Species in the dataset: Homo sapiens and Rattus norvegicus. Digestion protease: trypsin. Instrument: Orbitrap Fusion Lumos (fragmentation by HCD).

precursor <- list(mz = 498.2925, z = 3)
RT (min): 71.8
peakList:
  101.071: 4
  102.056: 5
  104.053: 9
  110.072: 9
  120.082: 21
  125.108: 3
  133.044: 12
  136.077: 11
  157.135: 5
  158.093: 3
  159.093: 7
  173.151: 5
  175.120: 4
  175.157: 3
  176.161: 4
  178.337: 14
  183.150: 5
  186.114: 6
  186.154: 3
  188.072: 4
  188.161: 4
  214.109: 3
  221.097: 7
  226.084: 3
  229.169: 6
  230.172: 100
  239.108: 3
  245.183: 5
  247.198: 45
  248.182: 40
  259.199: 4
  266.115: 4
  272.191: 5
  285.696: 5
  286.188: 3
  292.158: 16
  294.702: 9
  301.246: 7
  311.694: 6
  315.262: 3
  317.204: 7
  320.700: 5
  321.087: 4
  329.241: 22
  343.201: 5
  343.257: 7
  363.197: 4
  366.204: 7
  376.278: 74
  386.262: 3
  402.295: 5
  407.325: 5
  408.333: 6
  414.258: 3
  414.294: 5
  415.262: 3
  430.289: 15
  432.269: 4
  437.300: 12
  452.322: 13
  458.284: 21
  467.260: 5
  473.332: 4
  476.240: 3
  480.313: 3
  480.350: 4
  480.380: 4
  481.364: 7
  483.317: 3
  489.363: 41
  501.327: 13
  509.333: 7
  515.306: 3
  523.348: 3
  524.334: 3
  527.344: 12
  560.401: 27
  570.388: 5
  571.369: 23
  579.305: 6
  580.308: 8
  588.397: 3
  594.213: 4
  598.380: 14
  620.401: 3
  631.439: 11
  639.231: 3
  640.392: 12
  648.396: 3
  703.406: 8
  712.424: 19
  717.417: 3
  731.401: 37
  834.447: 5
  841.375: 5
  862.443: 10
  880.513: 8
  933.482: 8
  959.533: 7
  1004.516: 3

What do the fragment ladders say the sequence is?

With a charge of 3+, the precursor at m/z 498.2925 amounts to 1491.856 Da as a neutral molecule.

Beginning at water plus a proton (19.018), read the y ions from the C-terminus:
y1 376.278: +357.260 = K(+229.16)
y2 489.363: +113.085 = L/I
y3 560.401: +71.038 = A
y4 631.439: +71.038 = A
MH+ minus the last y ion: 861.42 = an unassigned stretch

b series, N-terminal end first, starting from the mass of a proton (1.007):
b ion 458.284: +457.277 = perhaps D + L/I, or E + V, after taking off the terminal +229.16 (order unknown)
b ion 571.369: +113.085 = L/I
b ion 731.401: +160.032 = C(+57.02)
b ion 862.443: +131.042 = M
b ion 933.482: +71.039 = A
b ion 1004.516: +71.034 = A
Taking water and the last b ion from MH+ leaves 470.34 = perhaps K(+229.16) + L/I (order unknown)

Result: {457.277}LC(cam)MAALK(tmt), incomplete where a mass is shown. Mass does not tell L from I, so L stands for either.

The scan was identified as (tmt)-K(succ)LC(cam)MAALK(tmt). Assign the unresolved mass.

457.277: (tmt)-K(succ), 457.274 by calculation
Its calculated mass is 1491.856 Da, and the precursor gives 1491.856.

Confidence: 0.90
Annotated peaks: 104.053 = imm(M); 133.044 = imm(C(cam)); 230.172 = intact tag; 245.183 = y2++; 272.191 = y3-NH3++; 286.188 = b2++; 366.204 = b3++; 376.278 = y1; 430.289 = a1; 458.284 = b1; 489.363 = y2; 560.401 = y3; 571.369 = b2; 631.439 = y4; 703.406 = a3; 731.401 = b3; 834.447 = a4; 862.443 = b4; 933.482 = b5; 1004.516 = b6